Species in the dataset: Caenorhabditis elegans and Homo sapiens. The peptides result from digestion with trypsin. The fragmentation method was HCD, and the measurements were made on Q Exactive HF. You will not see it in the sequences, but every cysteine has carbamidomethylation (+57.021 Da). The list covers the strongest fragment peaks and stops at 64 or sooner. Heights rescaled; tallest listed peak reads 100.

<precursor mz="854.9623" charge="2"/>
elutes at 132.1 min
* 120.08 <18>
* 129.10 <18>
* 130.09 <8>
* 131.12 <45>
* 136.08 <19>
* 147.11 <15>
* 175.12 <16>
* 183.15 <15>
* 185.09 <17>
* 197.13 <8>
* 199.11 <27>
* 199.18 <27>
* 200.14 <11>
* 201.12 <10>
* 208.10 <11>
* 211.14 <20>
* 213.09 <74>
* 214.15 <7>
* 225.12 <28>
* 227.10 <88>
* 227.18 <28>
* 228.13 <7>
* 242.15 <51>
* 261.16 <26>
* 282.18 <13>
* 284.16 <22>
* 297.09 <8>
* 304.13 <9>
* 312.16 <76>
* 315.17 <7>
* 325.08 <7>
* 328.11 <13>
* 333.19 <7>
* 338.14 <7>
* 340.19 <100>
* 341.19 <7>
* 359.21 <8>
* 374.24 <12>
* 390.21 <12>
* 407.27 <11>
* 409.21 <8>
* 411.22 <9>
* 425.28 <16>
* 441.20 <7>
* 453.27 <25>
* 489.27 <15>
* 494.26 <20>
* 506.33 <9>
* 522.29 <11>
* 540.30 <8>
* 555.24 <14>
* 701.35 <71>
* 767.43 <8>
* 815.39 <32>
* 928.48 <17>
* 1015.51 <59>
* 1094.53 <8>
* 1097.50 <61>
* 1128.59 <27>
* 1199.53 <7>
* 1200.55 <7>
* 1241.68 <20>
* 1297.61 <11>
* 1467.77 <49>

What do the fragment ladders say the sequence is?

Precursor at m/z 854.9623 and 2+, hence neutral mass 1707.910 Da.

The y-ion series, read from the C-terminus, with a start of 19.018 (water plus a proton):
y1 147.11: +128.09 = K
y2 261.16: +114.05 = N
y3 374.24: +113.08 = L/I
y4 489.27: +115.03 = D
y6 701.35: +212.08 = perhaps D + P (order unknown)
y7 815.39: +114.04 = N
y8 928.48: +113.09 = L/I
y9 1015.51: +87.03 = S
y10 1128.59: +113.08 = L/I
y11 1241.68: +113.09 = L/I
y13 1467.77: +226.09 = perhaps E + P (order unknown)
Between the last y ion and the whole peptide (MH+): 241.15 = perhaps L/I + Q (order unknown)

Together the steps give <gap 241.15><gap 226.09>LLSLN<gap 212.08>DLNK, with each open stretch written as its mass. Any L could be I.

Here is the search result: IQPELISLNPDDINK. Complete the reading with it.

241.15: IQ, 241.143 by calculation
226.09: PE, 226.095 by calculation
212.08: PD, 212.080 by calculation
Total: 1707.904 Da calculated, 1707.910 Da from the precursor.

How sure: firm
Matched peaks:
129.10	y1-H2O
130.09	y1-NH3
147.11	y1
214.15	a2
225.12	b2-NH3
242.15	b2
261.16	y2
328.11	int. PDD
340.19	int. PEL
374.24	y3
441.20	int. PDDI
453.27	int. PELI
489.27	y4
540.30	int. PELIS
555.24	int. PDDIN
701.35	y6
815.39	y7
928.48	y8
1015.51	y9
1128.59	y10
1241.68	y11
1467.77	y13